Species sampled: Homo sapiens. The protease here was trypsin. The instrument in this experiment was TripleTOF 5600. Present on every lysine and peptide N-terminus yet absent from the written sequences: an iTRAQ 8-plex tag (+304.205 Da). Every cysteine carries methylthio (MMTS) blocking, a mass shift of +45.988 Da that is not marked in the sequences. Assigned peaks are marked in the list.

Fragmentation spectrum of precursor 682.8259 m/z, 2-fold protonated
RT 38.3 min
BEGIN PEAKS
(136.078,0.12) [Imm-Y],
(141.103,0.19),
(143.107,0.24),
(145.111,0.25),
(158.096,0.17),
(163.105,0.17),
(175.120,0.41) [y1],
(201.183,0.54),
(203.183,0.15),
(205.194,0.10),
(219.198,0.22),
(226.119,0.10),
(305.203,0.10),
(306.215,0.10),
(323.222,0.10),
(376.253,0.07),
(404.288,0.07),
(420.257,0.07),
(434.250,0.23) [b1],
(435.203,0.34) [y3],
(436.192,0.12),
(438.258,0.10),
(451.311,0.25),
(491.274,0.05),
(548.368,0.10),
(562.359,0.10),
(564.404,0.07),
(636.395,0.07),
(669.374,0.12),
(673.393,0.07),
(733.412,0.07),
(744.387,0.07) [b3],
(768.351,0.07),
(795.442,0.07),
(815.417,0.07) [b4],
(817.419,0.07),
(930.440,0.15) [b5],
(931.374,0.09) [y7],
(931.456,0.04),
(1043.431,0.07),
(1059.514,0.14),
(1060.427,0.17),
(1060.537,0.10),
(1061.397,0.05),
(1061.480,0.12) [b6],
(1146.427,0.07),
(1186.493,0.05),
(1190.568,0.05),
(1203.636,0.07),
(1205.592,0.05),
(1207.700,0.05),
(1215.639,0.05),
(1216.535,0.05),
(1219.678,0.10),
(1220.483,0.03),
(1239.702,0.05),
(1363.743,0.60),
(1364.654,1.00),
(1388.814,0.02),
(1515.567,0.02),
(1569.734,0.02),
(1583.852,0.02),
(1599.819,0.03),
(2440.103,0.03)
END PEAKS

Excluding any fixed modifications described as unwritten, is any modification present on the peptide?
No.

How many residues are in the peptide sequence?
Residue count: 8.

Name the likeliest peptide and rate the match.
- EYFADMER [fairly confident, 95%]

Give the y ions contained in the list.
y1, y3 and y7.

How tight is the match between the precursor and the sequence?
Using the theoretical m/z of 682.8265, one obtains an error of -0.9 ppm.

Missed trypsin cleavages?
None were missed.

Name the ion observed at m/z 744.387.
The signal at m/z 744.387 corresponds to b3, namely the first 3 residues (EYF), charge 1+.